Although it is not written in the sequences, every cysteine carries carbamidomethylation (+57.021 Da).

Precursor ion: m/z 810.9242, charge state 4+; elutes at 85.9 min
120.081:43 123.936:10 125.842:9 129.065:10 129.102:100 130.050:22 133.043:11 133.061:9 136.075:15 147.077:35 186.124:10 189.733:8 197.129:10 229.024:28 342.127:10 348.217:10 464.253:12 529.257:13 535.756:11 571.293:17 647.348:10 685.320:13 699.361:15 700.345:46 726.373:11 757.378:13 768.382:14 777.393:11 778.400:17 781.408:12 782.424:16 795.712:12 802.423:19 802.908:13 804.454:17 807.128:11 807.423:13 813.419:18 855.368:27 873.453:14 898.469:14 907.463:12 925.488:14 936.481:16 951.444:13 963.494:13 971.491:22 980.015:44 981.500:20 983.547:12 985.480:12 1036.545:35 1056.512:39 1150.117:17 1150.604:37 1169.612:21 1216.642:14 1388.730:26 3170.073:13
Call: KCSGPLGIEGGIISNQQITASSTHRALFGLQ, 0.90
Mods: only the fixed ones | Elemental formula: C139H230N42O45S | Calculated monoisotopic mass: 3239.6721 Da | Error: -1.4 ppm | Matched intensity: 44% | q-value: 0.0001 | Stretches of unproven order: K1-G7, N15-I18, T19-A20, S21-T23, H24-L27, F28-L30
Assignments: Imm-F = 120.081, y1-H2O = 129.065, y1-NH3 = 130.050, Imm-C(cam) = 133.043, y1 = 147.077, y4 = 464.253, b7 = 700.345, b8 = 813.419, y17²⁺ = 936.481, y18-NH3²⁺ = 971.491, y18²⁺ = 980.015, b10-H2O = 981.500, y19²⁺ = 1036.545, b11 = 1056.512, y22²⁺ = 1150.117, b23²⁺ = 1150.604, b12 = 1169.612, y11 = 1216.642, y13 = 1388.730

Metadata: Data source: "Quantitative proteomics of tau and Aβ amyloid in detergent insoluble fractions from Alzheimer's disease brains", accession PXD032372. Taxon: Homo sapiens. The sample: material: frontal cortex; clinical group: Alzheimer's disease. The enzyme used for digestion was Lys-N. The measurements used Orbitrap Eclipse as the mass spectrometer and HCD for fragmentation.